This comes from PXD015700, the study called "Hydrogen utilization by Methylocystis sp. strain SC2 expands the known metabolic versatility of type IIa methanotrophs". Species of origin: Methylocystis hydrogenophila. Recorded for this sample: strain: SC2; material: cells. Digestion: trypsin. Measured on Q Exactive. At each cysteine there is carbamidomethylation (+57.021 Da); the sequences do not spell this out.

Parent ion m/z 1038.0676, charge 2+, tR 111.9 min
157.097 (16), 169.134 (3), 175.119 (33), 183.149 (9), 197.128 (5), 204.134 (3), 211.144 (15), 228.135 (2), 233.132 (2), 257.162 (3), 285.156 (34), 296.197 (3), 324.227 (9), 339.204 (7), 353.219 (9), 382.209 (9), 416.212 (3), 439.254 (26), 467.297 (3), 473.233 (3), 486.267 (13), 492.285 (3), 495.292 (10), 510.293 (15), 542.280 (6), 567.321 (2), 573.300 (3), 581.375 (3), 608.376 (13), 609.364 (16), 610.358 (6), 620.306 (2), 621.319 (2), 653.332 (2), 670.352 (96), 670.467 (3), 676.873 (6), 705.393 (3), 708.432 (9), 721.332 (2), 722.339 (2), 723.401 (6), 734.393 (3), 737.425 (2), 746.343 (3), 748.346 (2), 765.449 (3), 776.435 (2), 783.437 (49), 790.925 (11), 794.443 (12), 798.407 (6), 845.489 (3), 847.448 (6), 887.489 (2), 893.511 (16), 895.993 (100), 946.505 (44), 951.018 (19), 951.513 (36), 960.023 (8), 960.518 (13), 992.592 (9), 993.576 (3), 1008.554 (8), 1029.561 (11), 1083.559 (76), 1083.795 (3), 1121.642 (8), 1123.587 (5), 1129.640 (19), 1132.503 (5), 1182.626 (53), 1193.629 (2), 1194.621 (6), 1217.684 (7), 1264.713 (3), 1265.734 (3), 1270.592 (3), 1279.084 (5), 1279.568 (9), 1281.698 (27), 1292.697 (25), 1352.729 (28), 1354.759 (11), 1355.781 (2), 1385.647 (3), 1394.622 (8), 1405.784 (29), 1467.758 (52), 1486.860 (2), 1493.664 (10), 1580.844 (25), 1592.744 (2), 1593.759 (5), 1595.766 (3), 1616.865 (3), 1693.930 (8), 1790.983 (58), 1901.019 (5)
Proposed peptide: GVQPLLDAVVHYLPSPVDR (near certain, 99%)
Elemental formula: C95H151N25O27
Calculated mass: 2074.1211 Da
Precursor error: -0.2 ppm
Bonds covered: 15 of 18
Precursor neutral mass: 2074.121 Da
Ion assignments: y1 175.12 | y4 486.27 | y5 573.30 | y6 670.35 | y7 783.44 | y8 946.51 | y9 1083.56 | y9 2+ 542.28 | y10 1182.63 | y11 1281.70 | y12 1352.73 | y12 2+ 676.87 | y13 1467.76 | y14 1580.84 | y14 2+ 790.93 | y15 1693.93 | y16 1790.98 | y16 2+ 895.99 | y17 2+ 960.02 | b2 157.10 | b3 285.16 | b4 382.21 | b5 495.29 | b6 608.38 | b7 723.40 | b8 794.44 | b9 893.51 | b11 1129.64 | b12 1292.70 | b13 1405.78 | b18 1901.02 | b18 2+ 951.02 | y6-NH3 653.33 | y16-NH3 2+ 887.49 | y17-NH3 2+ 951.51 | b7-H2O 705.39 | b8-H2O 776.44 | a3 257.16 | a5 467.30 | a12 1264.71 | prec-NH3 2+ 1029.56 | int PV-CO 169.13 | int PL-CO 183.15 | int PV 197.13 | int PL 211.14 | int VQ 228.14 | int PLL 324.23 | int QPL 339.20 | int PLLD 439.25 | int PLLDA 510.29 | int PLLDAV 609.36 | y17 2+ 13C 960.52